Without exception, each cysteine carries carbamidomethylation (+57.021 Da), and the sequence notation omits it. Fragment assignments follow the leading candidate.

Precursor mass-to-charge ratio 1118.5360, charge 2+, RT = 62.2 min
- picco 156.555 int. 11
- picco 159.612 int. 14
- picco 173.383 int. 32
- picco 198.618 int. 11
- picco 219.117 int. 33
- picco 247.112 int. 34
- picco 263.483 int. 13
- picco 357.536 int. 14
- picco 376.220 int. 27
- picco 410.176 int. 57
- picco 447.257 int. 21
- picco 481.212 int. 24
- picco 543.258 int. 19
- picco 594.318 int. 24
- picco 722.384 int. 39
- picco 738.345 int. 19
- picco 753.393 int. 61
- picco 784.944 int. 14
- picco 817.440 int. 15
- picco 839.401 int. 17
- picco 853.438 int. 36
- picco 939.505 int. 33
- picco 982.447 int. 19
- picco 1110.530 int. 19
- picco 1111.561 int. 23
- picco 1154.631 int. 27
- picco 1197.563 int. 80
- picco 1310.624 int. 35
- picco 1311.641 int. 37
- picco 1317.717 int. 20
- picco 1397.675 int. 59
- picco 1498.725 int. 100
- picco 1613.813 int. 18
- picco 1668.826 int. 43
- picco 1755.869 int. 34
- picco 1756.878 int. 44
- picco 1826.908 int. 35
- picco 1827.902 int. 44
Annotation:
- 219.117: a2
- 247.112: b2
- 376.220: y4
- 410.176: b3
- 447.257: y5
- 481.212: b4
- 594.318: y6
- 722.384: y8
- 738.345: b7
- 839.401: b8
- 853.438: y9
- 1110.530: y11
- 1197.563: y12
- 1310.624: y13
- 1397.675: y14
- 1498.725: y15
- 1668.826: y17
- 1755.869: y18
- 1756.878: y18 13C
- 1826.908: y19
- 1827.902: y19 13C
Peptide call: M(ox)VYASGLTSLSQEMGAFASAAK
Reliability: firm, 99%
Other contenders: none in contention
Elemental formula: C96H154N24O33S2 | Calculated mass: 2235.0552 Da | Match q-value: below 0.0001 | From protein: Bacterial extracellular solute-binding protein (FEAC_09250, A0A0D8FVB3) | Species: Ferrimicrobium acidiphilum | Precursor neutral mass: 2235.057 Da | Order taken from the database: M1-V2, G6-L7, Q12-E13, G15-A16, S19-K22

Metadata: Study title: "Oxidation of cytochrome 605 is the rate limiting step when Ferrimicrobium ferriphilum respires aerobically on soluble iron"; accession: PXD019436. Origin (species): Ferrimicrobium acidiphilum DSM 19497. Digestion: trypsin. Peptides were fragmented with HCD and the spectra were recorded on Orbitrap Fusion.